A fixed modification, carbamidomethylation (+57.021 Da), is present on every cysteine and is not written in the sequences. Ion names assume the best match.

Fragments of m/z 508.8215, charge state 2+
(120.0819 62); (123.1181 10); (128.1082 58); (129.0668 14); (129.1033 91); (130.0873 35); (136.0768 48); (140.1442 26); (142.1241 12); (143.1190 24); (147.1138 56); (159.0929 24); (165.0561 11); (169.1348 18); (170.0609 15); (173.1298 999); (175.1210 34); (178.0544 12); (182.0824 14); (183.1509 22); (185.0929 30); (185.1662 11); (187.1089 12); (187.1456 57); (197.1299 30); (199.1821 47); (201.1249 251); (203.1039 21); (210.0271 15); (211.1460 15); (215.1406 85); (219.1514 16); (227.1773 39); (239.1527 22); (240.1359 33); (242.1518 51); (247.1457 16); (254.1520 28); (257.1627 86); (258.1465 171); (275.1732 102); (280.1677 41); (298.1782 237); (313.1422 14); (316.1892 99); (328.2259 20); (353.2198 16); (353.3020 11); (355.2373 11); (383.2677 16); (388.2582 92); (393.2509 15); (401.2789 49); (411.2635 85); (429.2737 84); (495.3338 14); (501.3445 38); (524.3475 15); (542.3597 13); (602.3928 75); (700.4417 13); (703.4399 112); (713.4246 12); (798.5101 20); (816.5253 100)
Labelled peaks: y1 147.1138, y2 275.1732, y3 388.2582, y4 501.3445, y5 602.3928, y6 703.4399, y7 816.5253, b2 201.1249, y1-18 129.1033, y1-17 130.0873, y2-18 257.1627, y2-17 258.1465, y7-18 798.5101, a2 173.1298, internal-TT-18 185.0929, internal-LT-28 187.1456, internal-LT-18 197.1299, internal-IL-28 199.1821, internal-TT 203.1039, internal-LT 215.1406, internal-IL 227.1773, internal-IQ 242.1518, internal-LTT-18 298.1782, internal-LTT 316.1892, internal-ILT 328.2259, internal-LIQ 355.2373, internal-ILTT 429.2737
ID: SILTTLIQK
Assignment confidence: 0.99
Molecular formula: C46H85N11O14 | Precursor error: +0.7 ppm | Explained intensity: 77% | Protein's organism: Homo sapiens | Precursor neutral mass: 1015.628 Da

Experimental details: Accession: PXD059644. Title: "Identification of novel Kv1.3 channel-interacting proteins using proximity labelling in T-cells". Organism(s): Homo sapiens. Proteolysis: trypsin. The instrument was Q Exactive. Charge deconvolution was applied to those fragments whose charge was readable.